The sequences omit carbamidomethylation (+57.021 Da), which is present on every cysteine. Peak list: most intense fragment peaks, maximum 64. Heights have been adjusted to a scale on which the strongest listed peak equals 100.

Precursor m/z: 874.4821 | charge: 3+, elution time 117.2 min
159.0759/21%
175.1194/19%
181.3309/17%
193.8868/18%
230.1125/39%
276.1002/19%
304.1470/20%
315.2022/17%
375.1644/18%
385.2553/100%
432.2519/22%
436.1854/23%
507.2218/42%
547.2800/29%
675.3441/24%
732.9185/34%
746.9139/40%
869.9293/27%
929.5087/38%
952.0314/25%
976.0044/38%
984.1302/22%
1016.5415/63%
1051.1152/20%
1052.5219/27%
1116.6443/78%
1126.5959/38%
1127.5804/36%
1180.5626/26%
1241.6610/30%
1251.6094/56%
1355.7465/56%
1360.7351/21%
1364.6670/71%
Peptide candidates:
#1 AHGVRFIFTLVGGHISPLLVACEK (90%)
Mods: only the fixed ones
Elemental formula: C121H193N33O30S
Monoisotopic mass: 2620.4312 Da
Matched intensity: 24%
Species: Homo sapiens
Stretches of unproven order: A1-G13, P17-L18, L19-V20, C22-K24
Peak identities:
159.0759/21% = unknown
175.1194/19% = unknown
181.3309/17% = unknown
193.8868/18% = unknown
230.1125/39% = unknown
276.1002/19% = unknown
304.1470/20% = unknown
315.2022/17% = unknown
375.1644/18% = unknown
385.2553/100% = unknown
432.2519/22% = unknown
436.1854/23% = y3
507.2218/42% = y4
547.2800/29% = unknown
675.3441/24% = unknown
732.9185/34% = unknown
746.9139/40% = b14^2
869.9293/27% = unknown
929.5087/38% = y8
952.0314/25% = b18^2
976.0044/38% = unknown
984.1302/22% = unknown
1016.5415/63% = y9
1051.1152/20% = unknown
1052.5219/27% = unknown
1116.6443/78% = unknown
1126.5959/38% = unknown
1127.5804/36% = unknown
1180.5626/26% = unknown
1241.6610/30% = unknown
1251.6094/56% = unknown
1355.7465/56% = b13
1360.7351/21% = unknown
1364.6670/71% = unknown

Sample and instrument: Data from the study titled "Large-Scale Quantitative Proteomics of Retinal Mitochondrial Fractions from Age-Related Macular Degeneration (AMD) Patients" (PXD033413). Taxonomy: Homo sapiens. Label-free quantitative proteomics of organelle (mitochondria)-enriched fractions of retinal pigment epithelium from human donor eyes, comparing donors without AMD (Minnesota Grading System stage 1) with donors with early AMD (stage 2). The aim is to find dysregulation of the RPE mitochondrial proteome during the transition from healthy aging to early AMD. Recorded for this sample: material: retinal pigment epithelium, organelle-enriched fraction; clinical group: early AMD (Minnesota Grading System stage 2). The sample was digested using trypsin. These spectra were measured on Orbitrap Fusion Lumos.